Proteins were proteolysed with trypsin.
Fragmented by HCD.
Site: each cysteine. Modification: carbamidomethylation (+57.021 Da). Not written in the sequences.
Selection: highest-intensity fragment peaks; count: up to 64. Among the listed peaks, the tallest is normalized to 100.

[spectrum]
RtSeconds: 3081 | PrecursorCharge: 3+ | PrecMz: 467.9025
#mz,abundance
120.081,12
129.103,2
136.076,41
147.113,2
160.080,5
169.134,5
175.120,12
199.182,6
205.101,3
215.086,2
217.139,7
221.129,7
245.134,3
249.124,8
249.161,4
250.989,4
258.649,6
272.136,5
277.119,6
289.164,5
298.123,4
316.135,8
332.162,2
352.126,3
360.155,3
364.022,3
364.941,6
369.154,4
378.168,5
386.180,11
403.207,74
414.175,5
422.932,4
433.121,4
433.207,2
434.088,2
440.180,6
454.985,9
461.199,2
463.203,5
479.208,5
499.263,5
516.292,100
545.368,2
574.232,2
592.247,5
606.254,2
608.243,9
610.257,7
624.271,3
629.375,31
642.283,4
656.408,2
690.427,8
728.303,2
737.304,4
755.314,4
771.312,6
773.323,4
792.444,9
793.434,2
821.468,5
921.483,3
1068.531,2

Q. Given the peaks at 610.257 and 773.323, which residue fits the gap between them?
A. Subtraction gives 163.066, which matches the residue mass of tyrosine (Y) (163.063).

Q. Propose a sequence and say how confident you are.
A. MTTFEYLINNR
How sure: 99%

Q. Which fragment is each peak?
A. {"516.29": "y4", "403.21": "y3", "136.08": "imm Y", "629.38": "y5", "120.08": "imm F", "175.12": "y1", "386.18": "y3-NH3", "792.44": "y6", "249.12": "int(TF)", "316.14": "b3-H2O", "221.13": "int(TF-CO)", "610.26": "b5", "277.12": "int(FE)", "258.65": "y4²⁺", "378.17": "int(TFE)", "272.14": "y2-NH3", "289.16": "y2", "499.26": "y4-NH3", "592.25": "b5-H2O", "463.20": "b4-H2O", "755.31": "b6-H2O", "773.32": "b6", "921.48": "y7", "205.10": "a2", "360.16": "int(TFE-H2O)", "215.09": "b2-H2O"}

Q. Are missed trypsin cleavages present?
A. None were missed.